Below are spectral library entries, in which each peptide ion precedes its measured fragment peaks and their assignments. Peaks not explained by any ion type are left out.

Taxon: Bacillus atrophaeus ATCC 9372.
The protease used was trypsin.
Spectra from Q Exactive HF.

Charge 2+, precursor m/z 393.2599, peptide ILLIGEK
84.0809[48] = imm. K-NH3
86.0968[1000] = imm. L/I
129.1022[60] = y(1)-H2O
130.0860[29] = y(1)-NH3
143.1175[58] = int IG-CO
147.1123[81] = y(1)
171.1120[84] = int IG
199.1800[419] = a(2)
227.1747[203] = b(2)
258.1422[21] = y(2)-H2O
276.1553[23] = y(2)
284.1958[28] = int LIG
300.1520[23] = int IGE
315.1656[21] = y(3)-H2O
333.1771[172] = y(3)
413.2358[23] = int LIGE
446.2608[109] = y(4)
559.3436[212] = y(5)
672.4236[26] = y(6)
Reliability: very likely

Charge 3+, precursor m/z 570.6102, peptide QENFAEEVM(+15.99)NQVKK
120.0807[696] = imm. F
129.1021[1000] = y(1)-H2O
130.0859[385] = y(1)-NH3
147.1125[604] = y(1)
241.0807[412] = b(2)-NH3
275.2070[390] = y(2)
355.1224[721] = b(3)-NH3
496.2646[284] = y(8)^2
501.2077[364] = b(4)-H2O
551.7812[346] = y(9)-H2O^2
560.7863[349] = y(9)^2
564.6050[235] = precursor-H2O^3
564.9355[334] = precursor-NH3^3
572.2471[319] = b(5)-H2O
596.3054[615] = y(10)^2
616.3781[374] = y(5)
701.2853[265] = b(6)-H2O
763.4099[572] = y(6)
830.3338[509] = b(7)-H2O
862.4731[224] = y(7)
927.5251[242] = y(8)-CH4SO
991.5163[261] = y(8)
Reliability: near certain

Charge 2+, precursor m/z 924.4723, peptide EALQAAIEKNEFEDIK
129.1026[430] = y(1)-H2O
147.1121[522] = y(1)
201.0870[472] = b(2)
242.1487[443] = int LQ
260.1961[788] = y(2)
296.1615[305] = b(3)-H2O
313.1861[321] = int ALQ
424.2168[237] = b(4)-H2O
495.2577[479] = b(5)-H2O
584.3012[372] = b(6)
651.3395[276] = y(5)
767.8874[357] = y(13)^2
824.4243[392] = y(14)^2
915.4529[438] = precursor-H2O^2
1022.4977[513] = y(8)
1151.5393[749] = y(9)
1264.6219[610] = y(10)
1335.6782[1000] = y(11)
1406.6935[726] = y(12)
1571.7358[250] = b(14)-NH3
1588.7544[301] = b(14)
Reliability: near certain

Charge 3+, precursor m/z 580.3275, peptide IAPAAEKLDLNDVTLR
157.1332[487] = a(2)
158.0925[508] = y(1)-NH3
175.1183[1000] = y(1)
185.1288[372] = b(2)
389.2486[261] = y(3)
518.9544[823] = y(14)^3
603.3477[384] = y(5)
693.8803[436] = y(12)^2
717.3809[447] = y(6)
729.3994[770] = y(13)^2
777.9224[651] = y(14)^2
945.4971[540] = y(8)
1058.5723[547] = y(9)
Reliability: near certain